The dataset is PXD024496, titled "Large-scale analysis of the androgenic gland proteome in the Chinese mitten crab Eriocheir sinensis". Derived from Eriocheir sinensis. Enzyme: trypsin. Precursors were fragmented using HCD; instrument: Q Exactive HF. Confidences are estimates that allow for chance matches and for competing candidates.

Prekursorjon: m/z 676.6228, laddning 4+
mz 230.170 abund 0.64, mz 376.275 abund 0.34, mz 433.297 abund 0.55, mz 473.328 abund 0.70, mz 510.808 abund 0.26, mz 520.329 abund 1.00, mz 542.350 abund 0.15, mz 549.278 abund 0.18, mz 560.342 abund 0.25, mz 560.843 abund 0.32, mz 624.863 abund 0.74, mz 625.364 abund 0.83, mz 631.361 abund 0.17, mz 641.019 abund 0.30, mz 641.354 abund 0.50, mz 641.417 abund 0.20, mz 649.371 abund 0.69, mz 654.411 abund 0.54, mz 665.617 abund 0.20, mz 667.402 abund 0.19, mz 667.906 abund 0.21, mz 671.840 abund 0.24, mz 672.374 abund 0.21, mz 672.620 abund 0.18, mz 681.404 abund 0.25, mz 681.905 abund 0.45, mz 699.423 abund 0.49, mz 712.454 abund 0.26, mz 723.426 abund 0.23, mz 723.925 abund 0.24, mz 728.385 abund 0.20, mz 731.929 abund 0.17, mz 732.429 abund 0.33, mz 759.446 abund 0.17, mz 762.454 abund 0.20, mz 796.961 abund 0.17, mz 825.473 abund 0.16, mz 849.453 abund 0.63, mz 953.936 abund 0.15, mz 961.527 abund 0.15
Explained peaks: nothing assigned
Best hit: no confident match
Neutral mass: 2702.462 Da